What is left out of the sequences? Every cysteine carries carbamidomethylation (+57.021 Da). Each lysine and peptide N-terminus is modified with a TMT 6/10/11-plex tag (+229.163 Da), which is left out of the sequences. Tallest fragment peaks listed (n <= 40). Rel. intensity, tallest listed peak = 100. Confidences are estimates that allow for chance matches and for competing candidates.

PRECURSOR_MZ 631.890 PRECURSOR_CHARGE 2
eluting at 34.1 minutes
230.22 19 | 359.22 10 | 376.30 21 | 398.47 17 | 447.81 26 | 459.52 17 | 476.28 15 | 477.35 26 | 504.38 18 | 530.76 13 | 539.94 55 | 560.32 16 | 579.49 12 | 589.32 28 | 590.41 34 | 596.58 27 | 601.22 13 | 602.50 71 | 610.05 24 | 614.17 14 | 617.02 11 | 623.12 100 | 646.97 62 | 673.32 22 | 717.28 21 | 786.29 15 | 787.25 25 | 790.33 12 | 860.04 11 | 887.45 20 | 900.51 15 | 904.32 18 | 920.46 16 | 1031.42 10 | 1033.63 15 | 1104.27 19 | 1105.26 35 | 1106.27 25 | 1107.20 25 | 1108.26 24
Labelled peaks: 376.30 y(1) +K | 477.35 y(2) +T | 590.41 y(3) +I | 359.22 b(1) +E | 560.32 b(3) +NS | 673.32 b(4) +I | 786.29 b(5) +I | 887.45 b(6) +T | 623.12 parent-18^2
Proposed sequence: ENSIITK (prob. 99%)
Modified residues: only the fixed ones; Share of listed intensity explained: 27%; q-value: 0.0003; From protein: Pre-mRNA-splicing factor SLU7 (SLU7, O95391); Taxon: Homo sapiens; Precursor neutral mass: 1261.765 Da; Residues whose order the peaks leave open: N2-S3

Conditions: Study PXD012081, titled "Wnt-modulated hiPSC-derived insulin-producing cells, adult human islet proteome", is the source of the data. The biological material was derived from Homo sapiens. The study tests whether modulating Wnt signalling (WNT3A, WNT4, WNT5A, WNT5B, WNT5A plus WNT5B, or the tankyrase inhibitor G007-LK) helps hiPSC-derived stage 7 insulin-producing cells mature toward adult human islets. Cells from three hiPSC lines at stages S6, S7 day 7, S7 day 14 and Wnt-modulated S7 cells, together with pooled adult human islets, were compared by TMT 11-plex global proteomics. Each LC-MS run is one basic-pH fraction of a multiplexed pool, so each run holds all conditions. Experimental condition: run type: fraction series; material: hiPSC-derived pancreatic endocrine cells and adult pancreatic islets (mixed in TMT pool); extract: basic pH reversed-phase peptide fraction. Cleavage enzyme: trypsin. Setup: Orbitrap Fusion, CID. Fragment tolerance: 0.5 m/z.